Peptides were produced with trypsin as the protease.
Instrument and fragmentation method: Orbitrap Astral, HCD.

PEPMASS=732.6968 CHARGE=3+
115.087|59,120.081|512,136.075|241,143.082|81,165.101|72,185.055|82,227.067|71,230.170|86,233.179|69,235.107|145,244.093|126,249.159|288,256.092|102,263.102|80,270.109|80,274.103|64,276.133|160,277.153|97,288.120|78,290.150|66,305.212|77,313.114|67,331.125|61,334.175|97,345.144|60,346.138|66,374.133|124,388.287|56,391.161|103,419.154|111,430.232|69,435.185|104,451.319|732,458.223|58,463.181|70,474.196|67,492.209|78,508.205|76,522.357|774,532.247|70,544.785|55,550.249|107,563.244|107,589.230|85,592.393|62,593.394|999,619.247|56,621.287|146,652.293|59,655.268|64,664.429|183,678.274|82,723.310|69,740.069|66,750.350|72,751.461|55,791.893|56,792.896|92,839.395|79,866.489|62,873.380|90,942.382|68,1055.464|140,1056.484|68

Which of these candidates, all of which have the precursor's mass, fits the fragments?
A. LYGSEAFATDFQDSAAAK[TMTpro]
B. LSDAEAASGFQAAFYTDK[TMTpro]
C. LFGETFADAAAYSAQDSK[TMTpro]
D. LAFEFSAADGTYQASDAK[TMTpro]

Answer: A
Count the b and y ions that match: 12 for A, 1 for B, 1 for C and 2 for D.

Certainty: 0.99
Ions assigned:
  593.394 y3
  522.357 y2
  451.319 y1
  120.081 F immonium
  249.159 a2
  136.075 Y immonium
  664.429 y4
  276.133 int FQ
  621.287 b6
  235.107 int DF-CO
  1055.464 b10
  244.093 int QD
  550.249 b5
  435.185 int SEAF
  391.161 int DFQ
  256.092 int GSE-H2O
  277.153 b2
  334.175 b3
  143.082 int AA
  270.109 int SEA-H2O
  263.102 int DF
  839.395 b8
  492.209 int TDFQ
  288.120 int SEA
  305.212 tag ion
  750.350 b7-H2O
  313.114 int QDS-H2O
  290.150 int AFA
  274.103 int GSE
  866.489 y6
  331.125 int QDS
  115.087 int AA-CO
  751.461 y5